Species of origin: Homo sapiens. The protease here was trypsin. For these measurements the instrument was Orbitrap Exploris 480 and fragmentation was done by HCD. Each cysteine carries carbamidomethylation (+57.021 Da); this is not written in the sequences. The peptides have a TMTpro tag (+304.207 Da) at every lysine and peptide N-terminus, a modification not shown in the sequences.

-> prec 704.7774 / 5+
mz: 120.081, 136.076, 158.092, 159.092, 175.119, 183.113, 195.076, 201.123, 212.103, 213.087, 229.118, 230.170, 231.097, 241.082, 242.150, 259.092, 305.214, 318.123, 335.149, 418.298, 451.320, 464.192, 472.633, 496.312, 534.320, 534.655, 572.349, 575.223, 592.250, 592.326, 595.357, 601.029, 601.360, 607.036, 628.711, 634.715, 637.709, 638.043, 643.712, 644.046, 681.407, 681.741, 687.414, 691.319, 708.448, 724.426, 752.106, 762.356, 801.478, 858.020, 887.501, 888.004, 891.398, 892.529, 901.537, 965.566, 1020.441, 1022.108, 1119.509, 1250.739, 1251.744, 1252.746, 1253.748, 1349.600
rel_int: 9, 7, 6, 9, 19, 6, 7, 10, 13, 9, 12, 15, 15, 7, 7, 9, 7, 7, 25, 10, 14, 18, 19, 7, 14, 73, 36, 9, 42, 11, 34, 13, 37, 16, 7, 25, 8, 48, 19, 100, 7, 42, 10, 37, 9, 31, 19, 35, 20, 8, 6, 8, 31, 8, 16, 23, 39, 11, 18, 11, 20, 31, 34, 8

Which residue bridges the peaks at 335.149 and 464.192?
The observed gap, 129.043, agrees with the residue mass of glutamate (E), 129.043.

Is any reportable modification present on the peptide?
None.

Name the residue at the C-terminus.
That is arginine (R).

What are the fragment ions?
| m/z | ion |
|---|---|
| 175.119 | y1 +R |
| 335.149 | y2 +C |
| 464.192 | y3 +E |
| 592.250 | y4 +Q |
| 691.319 | y5 +V |
| 762.356 | y6 +A |
| 891.398 | y7 +E |
| 1020.441 | y8 +E |
| 1119.509 | y9 +V |
| 1349.600 | y11 +TE |
| 708.448 | b4++ |
| 472.633 | b4+++ |
| 496.312 | b5+++ +A |
| 801.478 | b6++ +D |
| 534.655 | b6+++ |
| 858.020 | b7++ +L |
| 572.349 | b7+++ |
| 901.537 | b8++ +S |
| 601.360 | b8+++ |
| 965.566 | b9++ +Q |
| 644.046 | b9+++ |
| 1022.108 | b10++ +L |
| 681.741 | b10+++ |
| 724.426 | b11+++ +Q |
| 158.092 | y1-NH3 |
| 318.123 | y2-NH3 |
| 575.223 | y4-NH3 |
| 892.529 | b8-H2O++ |
| 183.113 | internal LS-H2O |
| 201.123 | internal LS |
| 213.087 | internal TE-H2O |
| 229.118 | internal DL |
| 231.097 | internal TE |
| 241.082 | internal EE-H2O |
| 242.150 | internal QL |
| 259.092 | internal EE |
| 305.214 | whole tag |

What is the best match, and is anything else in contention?
1. KKMDADLSQLQTEVEEAVQECR, probability 99%

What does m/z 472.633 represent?
It is b4+++ at m/z 472.633: the first 4 residues (KKMD), charge 3+.

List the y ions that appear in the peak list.
y1, y2, y3, y4, y5, y6, y7, y8, y9 and y11.